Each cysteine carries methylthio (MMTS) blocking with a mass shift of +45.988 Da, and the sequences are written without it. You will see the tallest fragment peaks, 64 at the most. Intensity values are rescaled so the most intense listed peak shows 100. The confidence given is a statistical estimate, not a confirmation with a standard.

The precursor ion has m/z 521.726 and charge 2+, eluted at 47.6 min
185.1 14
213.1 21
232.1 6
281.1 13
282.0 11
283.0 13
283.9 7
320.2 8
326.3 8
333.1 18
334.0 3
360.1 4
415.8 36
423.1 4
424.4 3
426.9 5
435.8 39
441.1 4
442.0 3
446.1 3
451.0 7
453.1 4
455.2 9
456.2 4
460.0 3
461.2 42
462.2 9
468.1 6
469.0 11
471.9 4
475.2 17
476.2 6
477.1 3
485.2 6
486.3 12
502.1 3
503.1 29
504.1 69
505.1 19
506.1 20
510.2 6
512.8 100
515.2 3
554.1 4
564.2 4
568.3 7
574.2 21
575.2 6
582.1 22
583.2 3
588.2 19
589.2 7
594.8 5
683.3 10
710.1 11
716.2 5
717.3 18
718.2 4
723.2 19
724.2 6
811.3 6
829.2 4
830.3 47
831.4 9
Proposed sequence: GDFCIQTGR
Estimated probability: 0.99
Theoretical neutral mass: 1041.4372 Da | Share of listed intensity explained: 40% | Cleavages seen: 6 of 8 | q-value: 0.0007 | Protein: Nucleoside diphosphate kinase (ndk-1, Q93576) | Species: Caenorhabditis elegans | Precursor neutral mass: 1041.437 Da
Annotation:
185.1 14 unknown
213.1 21 unknown
232.1 6 y2
281.1 13 unknown
282.0 11 unknown
283.0 13 unknown
283.9 7 unknown
320.2 8 unknown
326.3 8 unknown
333.1 18 y3
334.0 3 unknown
360.1 4 unknown
415.8 36 unknown
423.1 4 unknown
424.4 3 unknown
426.9 5 unknown
435.8 39 y7^2
441.1 4 a4
442.0 3 unknown
446.1 3 unknown
451.0 7 b4-18
453.1 4 unknown
455.2 9 unknown
456.2 4 unknown
460.0 3 unknown
461.2 42 y4
462.2 9 y4+i
468.1 6 unknown
469.0 11 b4
471.9 4 unknown
475.2 17 unknown
476.2 6 unknown
477.1 3 unknown
485.2 6 unknown
486.3 12 unknown
502.1 3 unknown
503.1 29 unknown
504.1 69 unknown
505.1 19 unknown
506.1 20 unknown
510.2 6 unknown
512.8 100 parent-18^2
515.2 3 unknown
554.1 4 a5
564.2 4 b5-18
568.3 7 unknown
574.2 21 y5
575.2 6 y5+i
582.1 22 b5
583.2 3 b5+i
588.2 19 unknown
589.2 7 unknown
594.8 5 unknown
683.3 10 unknown
710.1 11 b6
716.2 5 unknown
717.3 18 unknown
718.2 4 unknown
723.2 19 y6
724.2 6 y6+i
811.3 6 b7
829.2 4 unknown
830.3 47 unknown
831.4 9 unknown

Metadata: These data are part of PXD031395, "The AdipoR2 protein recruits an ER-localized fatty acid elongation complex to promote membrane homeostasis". The study covers Caenorhabditis elegans and Homo sapiens. Proteins were cut into peptides with trypsin. Fragmentation was carried out by CID. Expect fragment mass errors of up to 0.5 m/z.